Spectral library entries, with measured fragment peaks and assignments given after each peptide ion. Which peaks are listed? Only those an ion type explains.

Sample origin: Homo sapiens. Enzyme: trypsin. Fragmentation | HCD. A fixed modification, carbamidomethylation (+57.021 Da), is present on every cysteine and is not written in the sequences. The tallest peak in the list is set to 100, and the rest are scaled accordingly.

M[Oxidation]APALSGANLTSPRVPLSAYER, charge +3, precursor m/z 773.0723
169.097 16 int. AP
175.119 3 y1
191.084 38 a2
219.079 16 b2
252.134 2 b3-CH4SO
282.181 7 int. PAL
316.132 4 b3
359.173 2 a4
369.213 3 int. PALS
387.169 5 b4
472.258 3 a5
500.252 4 b5
594.327 2 y10++
637.845 2 y11++
688.369 5 y12++
700.378 36 y20+++
744.913 2 y13++
751.735 7 precursor-CH4SO+++
801.931 5 y14++
835.427 2 y7
837.450 5 y15++
865.960 26 y16++
900.472 1 y17-H2O++
900.973 2 y17-H2O++ iso1
909.476 62 y17++
957.009 1 y18-H2O++
966.018 34 y18++
1001.536 21 y19++
1041.056 2 y20-H2O++
1041.556 4 y20-NH3++
1050.062 100 y20++
1085.581 5 y21++
Confidence: very strong